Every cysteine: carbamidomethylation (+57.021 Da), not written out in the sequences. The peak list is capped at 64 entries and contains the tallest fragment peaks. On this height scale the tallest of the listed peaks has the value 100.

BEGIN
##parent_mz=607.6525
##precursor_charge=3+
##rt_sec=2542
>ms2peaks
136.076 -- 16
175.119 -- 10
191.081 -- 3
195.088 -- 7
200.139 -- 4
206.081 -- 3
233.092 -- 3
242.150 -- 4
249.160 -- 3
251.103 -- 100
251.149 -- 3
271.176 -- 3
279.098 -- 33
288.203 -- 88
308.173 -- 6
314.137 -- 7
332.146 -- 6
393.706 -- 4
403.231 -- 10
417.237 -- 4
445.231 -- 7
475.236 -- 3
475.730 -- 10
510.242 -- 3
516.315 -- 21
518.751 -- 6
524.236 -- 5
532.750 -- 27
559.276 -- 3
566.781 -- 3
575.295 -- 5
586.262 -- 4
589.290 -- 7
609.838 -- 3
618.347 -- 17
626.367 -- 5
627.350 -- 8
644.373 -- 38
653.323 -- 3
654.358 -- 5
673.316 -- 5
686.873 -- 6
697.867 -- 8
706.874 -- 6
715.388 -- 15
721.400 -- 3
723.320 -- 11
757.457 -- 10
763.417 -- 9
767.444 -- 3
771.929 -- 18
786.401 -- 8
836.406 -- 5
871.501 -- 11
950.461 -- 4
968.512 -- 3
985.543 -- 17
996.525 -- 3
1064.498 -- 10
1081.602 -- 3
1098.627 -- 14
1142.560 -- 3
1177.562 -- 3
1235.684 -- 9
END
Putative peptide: DYIGHHLNNLQLDLR
ID confidence: almost certain, 99%
Other candidates: n/a
Elemental formula: C80H125N25O24; Theoretical neutral mass: 1819.9329 Da; Explained intensity: 85%; Bonds covered: 13 of 14; Protein match: ATP synthase subunit a (atpB, Q7NA89); Organism: Photorhabdus laumondii; Neutral mass: 1819.936 Da
Peak identities: [(175.119, "y1"), (288.203, "y2"), (403.231, "y3"), (516.315, "y4"), (644.373, "y5"), (757.457, "y6"), (871.501, "y7"), (985.543, "y8"), (1098.627, "y9"), (1235.684, "y10"), (618.347, "y10²⁺"), (686.873, "y11²⁺"), (715.388, "y12²⁺"), (771.929, "y13²⁺"), (279.098, "b2"), (586.262, "b5"), (723.320, "b6"), (836.406, "b7"), (475.730, "b8²⁺"), (1064.498, "b9"), (532.750, "b9²⁺"), (589.290, "b10²⁺"), (653.323, "b11²⁺"), (271.176, "y2-NH3"), (626.367, "y5-H2O"), (627.350, "y5-NH3"), (968.512, "y8-NH3"), (1081.602, "y9-NH3"), (609.838, "y10-NH3²⁺"), (706.874, "y12-NH3²⁺"), (763.417, "y13-NH3²⁺"), (524.236, "b9-NH3²⁺"), (251.103, "a2"), (195.088, "internal GH"), (242.150, "internal LQ"), (251.149, "internal HL"), (308.173, "internal IGH"), (332.146, "internal GHH"), (445.231, "internal IGHH"), (136.076, "immonium Y")]

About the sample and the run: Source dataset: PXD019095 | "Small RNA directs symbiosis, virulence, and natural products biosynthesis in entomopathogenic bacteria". This one is from Photorhabdus laumondii. Digestion enzyme: trypsin. Spectrometer: Q Exactive.